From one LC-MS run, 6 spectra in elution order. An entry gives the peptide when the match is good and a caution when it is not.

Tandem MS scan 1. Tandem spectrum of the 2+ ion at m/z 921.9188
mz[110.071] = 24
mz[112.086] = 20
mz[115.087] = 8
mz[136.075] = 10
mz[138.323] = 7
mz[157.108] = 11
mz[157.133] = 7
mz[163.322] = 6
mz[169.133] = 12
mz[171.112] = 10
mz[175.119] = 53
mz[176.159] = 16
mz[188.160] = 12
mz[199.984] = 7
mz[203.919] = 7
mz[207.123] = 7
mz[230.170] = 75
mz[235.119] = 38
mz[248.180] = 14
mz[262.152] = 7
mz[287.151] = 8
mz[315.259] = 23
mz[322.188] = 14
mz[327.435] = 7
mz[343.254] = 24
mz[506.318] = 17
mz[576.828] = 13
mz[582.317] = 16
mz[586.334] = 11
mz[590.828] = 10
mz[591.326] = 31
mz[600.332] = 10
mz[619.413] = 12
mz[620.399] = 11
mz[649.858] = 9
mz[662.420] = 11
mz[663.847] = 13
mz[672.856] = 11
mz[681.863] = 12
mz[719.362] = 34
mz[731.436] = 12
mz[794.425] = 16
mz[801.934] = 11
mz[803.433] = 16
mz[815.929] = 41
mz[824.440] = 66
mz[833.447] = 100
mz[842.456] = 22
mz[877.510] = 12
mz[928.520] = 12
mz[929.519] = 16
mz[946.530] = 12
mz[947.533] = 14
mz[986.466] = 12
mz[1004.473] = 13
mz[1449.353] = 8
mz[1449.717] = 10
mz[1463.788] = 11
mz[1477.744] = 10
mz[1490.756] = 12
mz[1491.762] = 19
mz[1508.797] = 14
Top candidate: (+229.16)-IYRSQS(+79.97)PHY(+79.97)FR
Certainty: 85%
Other possibilities: (+229.16)-IYRS(+79.97)QS(+79.97)PHYFR (10%)
Same sequence; the site is what is uncertain.
Monoisotopic mass: 1841.8218 Da
Mass error: +0.7 ppm
Taxon: Homo sapiens
Order taken from the database: S4-Q5, S6-Y9
Matched peaks (best match):
110.071 imm(H)
112.086 imm(R-NH3)
136.075 imm(Y)
157.108 y1-H2O
175.119 y1
230.170 tag ion
315.259 a1
322.188 y2
343.254 b1
506.318 b2
590.828 b8-H3PO4²⁺
662.420 b3
731.436 b4-H2O
877.510 b5
946.530 b6-H3PO4

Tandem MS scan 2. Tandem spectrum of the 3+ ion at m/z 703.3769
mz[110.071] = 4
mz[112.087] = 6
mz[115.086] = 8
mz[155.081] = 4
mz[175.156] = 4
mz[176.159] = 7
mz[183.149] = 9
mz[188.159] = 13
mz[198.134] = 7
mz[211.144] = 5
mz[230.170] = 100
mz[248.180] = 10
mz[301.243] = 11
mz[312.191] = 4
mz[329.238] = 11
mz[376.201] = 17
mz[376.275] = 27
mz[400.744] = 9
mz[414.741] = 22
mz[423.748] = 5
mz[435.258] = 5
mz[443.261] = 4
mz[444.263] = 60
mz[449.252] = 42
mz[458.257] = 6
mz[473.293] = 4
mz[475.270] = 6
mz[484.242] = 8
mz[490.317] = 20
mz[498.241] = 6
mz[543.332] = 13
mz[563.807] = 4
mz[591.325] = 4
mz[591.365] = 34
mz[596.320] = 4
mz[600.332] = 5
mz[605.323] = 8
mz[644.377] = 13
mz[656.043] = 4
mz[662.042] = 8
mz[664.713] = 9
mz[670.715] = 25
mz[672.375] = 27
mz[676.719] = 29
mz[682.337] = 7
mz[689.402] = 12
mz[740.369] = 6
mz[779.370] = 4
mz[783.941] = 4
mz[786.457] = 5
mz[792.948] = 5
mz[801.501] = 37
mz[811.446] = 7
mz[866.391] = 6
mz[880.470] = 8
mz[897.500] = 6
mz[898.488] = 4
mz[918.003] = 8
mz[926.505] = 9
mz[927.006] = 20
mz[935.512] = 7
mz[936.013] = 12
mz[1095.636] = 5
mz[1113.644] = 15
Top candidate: (+229.16)-VDVERS(+79.97)PGGTPLTNK(+229.16)
Certainty: 90%
Other possibilities: (+229.16)-VDVERSPGGT(+79.97)PLTNK(+229.16) (5%)
Same sequence; the site is what is uncertain.
Monoisotopic mass: 2107.1080 Da
Mass error: +0.4 ppm
Taxon: Homo sapiens
Order taken from the database: P7-T10, P11-L12
Matched peaks (best match):
112.087 imm(R-NH3)
155.081 internal PG
183.149 internal PL-CO
211.144 internal PL
230.170 tag ion
301.243 a1
312.191 internal TPL
329.238 b1
376.275 y1
414.741 b5²⁺
443.261 y6-NH3²⁺
444.263 b2
449.252 b6-H3PO4²⁺
473.293 y2-NH3
490.317 y2
498.241 b6²⁺
543.332 b3
591.365 y3
605.323 b10-H3PO4²⁺
644.377 a4
670.715 precursor-H3PO4³⁺
672.375 b4
783.941 y13-H3PO4²⁺
801.501 y5
811.446 b5-NH3
897.500 b6-H3PO4
1095.636 y9-H2O
1113.644 y9

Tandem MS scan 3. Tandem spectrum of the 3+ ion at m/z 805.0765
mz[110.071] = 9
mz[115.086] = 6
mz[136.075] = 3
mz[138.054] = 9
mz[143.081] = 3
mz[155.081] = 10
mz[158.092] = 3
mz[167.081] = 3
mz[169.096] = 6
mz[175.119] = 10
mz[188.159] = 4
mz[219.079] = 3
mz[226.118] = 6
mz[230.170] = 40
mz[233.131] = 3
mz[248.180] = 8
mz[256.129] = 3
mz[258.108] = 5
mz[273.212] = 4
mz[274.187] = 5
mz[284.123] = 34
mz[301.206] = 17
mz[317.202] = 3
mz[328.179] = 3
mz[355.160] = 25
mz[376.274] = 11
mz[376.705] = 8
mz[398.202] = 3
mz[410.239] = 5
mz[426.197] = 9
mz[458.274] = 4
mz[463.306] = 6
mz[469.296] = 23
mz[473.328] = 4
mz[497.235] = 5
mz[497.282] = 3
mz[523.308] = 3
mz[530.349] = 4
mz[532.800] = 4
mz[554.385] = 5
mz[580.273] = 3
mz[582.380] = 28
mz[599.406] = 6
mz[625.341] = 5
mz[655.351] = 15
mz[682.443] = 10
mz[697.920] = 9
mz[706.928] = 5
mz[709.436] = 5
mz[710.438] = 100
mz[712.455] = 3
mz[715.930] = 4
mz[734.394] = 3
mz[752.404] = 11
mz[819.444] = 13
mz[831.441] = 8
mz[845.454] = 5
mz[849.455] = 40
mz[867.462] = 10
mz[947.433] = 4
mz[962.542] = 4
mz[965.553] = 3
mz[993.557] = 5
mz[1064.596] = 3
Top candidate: (+229.16)-APALQPGEAAAM(+15.99)IPPPQSS(+79.97)VR
Certainty: 55%
Other possibilities: (+229.16)-APALQPGEAAAM(+15.99)IPPPQS(+79.97)SVR (45%)
Same sequence; the site is what is uncertain.
Taxon: Homo sapiens
Matched peaks (best match):
115.086 internal AA-CO
143.081 internal AA
155.081 internal PG
158.092 y1-NH3
169.096 internal PA
175.119 y1
219.079 internal AM(+15.99)
226.118 internal QP
230.170 tag ion
258.108 internal GEA
273.212 a1
274.187 y2
284.123 internal PGE
301.206 b1
328.179 y6-H3PO4²⁺
355.160 internal PGEA
376.705 y7-H3PO4²⁺
410.239 internal PALQ
426.197 internal PGEAA
469.296 b3
497.235 internal PGEAAA
554.385 a4
582.380 b4
655.351 y6-H3PO4
682.443 a5
710.438 b5
752.404 y7-H3PO4
849.455 y8-H3PO4
947.433 y8
962.542 y9-H3PO4
965.553 a8
993.557 b8
1064.596 b9

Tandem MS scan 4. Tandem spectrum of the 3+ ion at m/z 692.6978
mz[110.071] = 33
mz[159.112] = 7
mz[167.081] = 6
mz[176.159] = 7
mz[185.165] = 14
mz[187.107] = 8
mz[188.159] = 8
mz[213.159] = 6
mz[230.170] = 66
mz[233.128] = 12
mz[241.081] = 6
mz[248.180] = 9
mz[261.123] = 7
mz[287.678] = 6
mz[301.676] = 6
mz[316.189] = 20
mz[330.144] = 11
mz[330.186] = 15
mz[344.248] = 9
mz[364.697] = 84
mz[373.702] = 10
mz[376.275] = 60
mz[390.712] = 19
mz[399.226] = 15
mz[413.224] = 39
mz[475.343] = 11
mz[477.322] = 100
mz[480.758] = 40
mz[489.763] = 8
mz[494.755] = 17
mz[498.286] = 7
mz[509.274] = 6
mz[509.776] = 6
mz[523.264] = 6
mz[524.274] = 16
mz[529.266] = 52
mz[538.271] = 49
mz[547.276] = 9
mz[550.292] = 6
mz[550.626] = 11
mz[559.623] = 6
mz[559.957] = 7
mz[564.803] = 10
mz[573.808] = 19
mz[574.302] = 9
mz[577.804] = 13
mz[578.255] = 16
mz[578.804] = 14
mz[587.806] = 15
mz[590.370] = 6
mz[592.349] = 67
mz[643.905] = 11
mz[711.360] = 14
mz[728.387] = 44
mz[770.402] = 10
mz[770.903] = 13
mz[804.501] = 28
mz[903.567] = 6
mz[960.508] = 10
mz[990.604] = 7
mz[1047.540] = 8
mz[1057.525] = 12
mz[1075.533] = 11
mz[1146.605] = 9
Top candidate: (+229.16)-RESGS(+79.97)PYSVLVDTK(+229.16)
Certainty: 99%
Monoisotopic mass: 2075.0706 Da
Mass error: +0.5 ppm
Taxon: Homo sapiens
Order taken from the database: R1-S3, S5-Y7, L10-V11
Matched peaks:
159.112 internal SV-CO
185.165 internal VL-CO
187.107 internal SV
213.159 internal VL
230.170 tag ion
233.128 internal PY-CO
261.123 internal PY
301.676 b3²⁺
330.186 b4²⁺
364.697 b5-H3PO4²⁺
376.275 y1
413.224 b6-H3PO4²⁺
477.322 y2
494.755 b7-H3PO4²⁺
498.286 b2-NH3
538.271 b8-H3PO4²⁺
578.255 b8-H2O²⁺
587.806 b9-H3PO4²⁺
592.349 y3
728.387 b5-H3PO4
804.501 y5
903.567 y6
990.604 y7
1075.533 b8-H3PO4

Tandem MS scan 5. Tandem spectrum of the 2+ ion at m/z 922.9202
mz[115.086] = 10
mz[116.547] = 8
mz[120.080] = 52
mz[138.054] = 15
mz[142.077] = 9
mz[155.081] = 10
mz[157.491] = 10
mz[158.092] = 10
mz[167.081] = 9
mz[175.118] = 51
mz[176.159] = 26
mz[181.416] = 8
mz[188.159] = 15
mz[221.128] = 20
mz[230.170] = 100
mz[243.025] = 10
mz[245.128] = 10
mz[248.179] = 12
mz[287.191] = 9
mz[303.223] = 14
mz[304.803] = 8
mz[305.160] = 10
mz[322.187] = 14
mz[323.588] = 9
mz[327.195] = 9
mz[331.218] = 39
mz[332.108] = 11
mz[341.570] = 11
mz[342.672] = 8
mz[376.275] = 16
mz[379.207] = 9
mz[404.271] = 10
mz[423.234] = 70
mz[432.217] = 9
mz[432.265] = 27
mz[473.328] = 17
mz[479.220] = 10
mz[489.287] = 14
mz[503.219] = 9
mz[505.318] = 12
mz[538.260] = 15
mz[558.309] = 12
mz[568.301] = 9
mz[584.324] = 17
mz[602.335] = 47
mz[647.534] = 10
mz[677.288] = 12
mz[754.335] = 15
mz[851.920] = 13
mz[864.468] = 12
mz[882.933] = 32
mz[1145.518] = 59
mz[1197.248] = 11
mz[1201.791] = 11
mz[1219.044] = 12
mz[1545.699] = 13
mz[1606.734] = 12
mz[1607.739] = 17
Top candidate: (+229.16)-TTTS(+79.97)PFFSEDTFR
Certainty: 85%
Other possibilities: (+229.16)-TTT(+79.97)SPFFSEDTFR (10%)
Same sequence; the site is what is uncertain.
Monoisotopic mass: 1843.8233 Da
Mass error: +1.4 ppm
Taxon: Homo sapiens
Order taken from the database: T3-S4, P5-F7, S8-E9
Matched peaks (best match):
120.080 imm(F)
158.092 y1-NH3
175.118 y1
230.170 tag ion
245.128 internal PF
303.223 a1
305.160 y2-NH3
322.187 y2
331.218 b1
332.108 internal SED
404.271 a2
423.234 y3
432.265 b2
505.318 a3
538.260 y4
602.335 b4-H3PO4
754.335 y6
1145.518 y9

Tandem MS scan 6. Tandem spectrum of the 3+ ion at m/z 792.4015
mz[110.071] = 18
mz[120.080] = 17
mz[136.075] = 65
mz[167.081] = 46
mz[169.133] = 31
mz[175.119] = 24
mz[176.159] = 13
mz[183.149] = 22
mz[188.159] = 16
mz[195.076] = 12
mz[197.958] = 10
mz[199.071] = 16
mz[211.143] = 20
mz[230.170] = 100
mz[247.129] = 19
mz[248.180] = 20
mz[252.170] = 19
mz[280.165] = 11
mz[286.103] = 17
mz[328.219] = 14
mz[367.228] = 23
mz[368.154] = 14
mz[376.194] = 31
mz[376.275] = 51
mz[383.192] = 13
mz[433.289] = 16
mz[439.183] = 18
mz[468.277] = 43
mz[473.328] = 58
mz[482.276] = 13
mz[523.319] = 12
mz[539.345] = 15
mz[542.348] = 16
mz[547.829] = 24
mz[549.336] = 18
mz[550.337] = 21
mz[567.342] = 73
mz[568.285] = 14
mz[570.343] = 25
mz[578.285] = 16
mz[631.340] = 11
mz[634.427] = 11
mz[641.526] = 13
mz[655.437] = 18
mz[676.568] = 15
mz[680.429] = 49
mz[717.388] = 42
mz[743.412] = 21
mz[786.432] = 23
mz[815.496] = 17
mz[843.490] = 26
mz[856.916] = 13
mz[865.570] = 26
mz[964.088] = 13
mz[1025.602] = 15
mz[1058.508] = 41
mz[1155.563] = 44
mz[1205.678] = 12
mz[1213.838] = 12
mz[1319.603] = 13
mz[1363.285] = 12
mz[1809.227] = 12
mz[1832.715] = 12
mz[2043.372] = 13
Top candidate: (+229.16)-HTVLYIS(+79.97)PPPEDLLDNSR
Certainty: 99%
Monoisotopic mass: 2374.1773 Da
Mass error: +2.3 ppm
Taxon: Homo sapiens
Order taken from the database: I6-P8, P10-D12, L13-D15, N16-S17
Matched peaks:
110.071 imm(H)
136.075 imm(Y)
175.119 y1
230.170 tag ion
367.228 b1
376.194 y3
439.183 internal PPED
468.277 b2
539.345 a3
549.336 b3-H2O
567.342 b3
578.285 y10²⁺
680.429 b4
717.388 y6
815.496 a5
843.490 b5
1025.602 b7-H3PO4
1058.508 y9
1155.563 y10

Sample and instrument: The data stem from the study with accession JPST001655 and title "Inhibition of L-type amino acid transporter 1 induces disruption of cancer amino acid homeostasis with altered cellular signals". Taxonomy: Homo sapiens. Experimental condition: material: biliary tract cancer cells; strain: KKU-100; time: 30 min; extract: Fe(III)-IMAC phosphopeptide enrichment. Peptides were produced with trypsin as the protease. Mass spectrometer: Q Exactive.